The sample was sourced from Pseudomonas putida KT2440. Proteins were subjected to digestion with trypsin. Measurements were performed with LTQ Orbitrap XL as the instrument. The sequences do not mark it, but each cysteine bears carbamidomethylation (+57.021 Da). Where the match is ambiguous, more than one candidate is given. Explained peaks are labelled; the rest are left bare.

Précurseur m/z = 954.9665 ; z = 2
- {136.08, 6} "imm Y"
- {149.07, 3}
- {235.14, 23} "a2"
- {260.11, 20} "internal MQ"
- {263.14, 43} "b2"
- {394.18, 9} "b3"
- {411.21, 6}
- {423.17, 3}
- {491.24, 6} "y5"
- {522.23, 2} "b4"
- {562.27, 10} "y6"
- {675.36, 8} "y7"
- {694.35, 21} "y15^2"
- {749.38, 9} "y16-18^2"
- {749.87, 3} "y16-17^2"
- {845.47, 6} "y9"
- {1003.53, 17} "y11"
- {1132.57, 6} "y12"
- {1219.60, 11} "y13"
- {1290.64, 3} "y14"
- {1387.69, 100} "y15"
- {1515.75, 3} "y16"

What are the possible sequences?
VYMQPASEGTGIIAGGAMR
Assignment confidence: 0.99

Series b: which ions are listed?
b2, b3 and b4.

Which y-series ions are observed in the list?
y5, y6, y7, y9, y11, y12, y13, y14, y15 and y16.

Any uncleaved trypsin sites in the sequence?
Zero missed sites.